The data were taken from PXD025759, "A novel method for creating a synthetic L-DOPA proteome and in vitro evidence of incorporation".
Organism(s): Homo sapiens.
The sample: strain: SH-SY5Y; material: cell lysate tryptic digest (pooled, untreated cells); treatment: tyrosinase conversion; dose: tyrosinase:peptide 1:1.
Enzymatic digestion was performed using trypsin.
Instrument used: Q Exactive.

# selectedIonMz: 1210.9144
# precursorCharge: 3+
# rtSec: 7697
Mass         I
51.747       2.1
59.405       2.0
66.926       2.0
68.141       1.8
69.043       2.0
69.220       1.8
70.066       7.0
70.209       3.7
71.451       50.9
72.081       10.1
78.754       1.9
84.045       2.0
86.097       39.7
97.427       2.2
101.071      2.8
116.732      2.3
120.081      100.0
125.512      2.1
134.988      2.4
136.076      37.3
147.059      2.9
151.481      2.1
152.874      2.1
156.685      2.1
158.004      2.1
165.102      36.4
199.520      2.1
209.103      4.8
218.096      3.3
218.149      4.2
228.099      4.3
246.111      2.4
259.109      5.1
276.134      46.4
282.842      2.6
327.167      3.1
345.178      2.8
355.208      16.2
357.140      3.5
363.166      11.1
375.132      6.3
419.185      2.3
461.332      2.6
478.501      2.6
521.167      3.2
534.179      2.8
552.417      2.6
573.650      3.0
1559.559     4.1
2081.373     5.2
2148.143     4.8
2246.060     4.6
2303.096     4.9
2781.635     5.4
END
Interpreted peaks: y2 +AK (218.149), y3 +H (355.208), b2 +FQ (276.134), b3 +S (363.166), b2-17 (259.109), internal HA (209.103), internal SSAV (345.178), internal EAC[Propionamide] (375.132), imm. V (72.081), imm. E-18 (84.045), imm. L/I (86.097), imm. Q (101.071), imm. F (120.081), imm. Y (136.076)
ID: FQSSAVM[Oxidation]ALQEAC[Propionamide]EAYLVGLFEDTNLC[Propionamide]AIHAK (confidence 60%)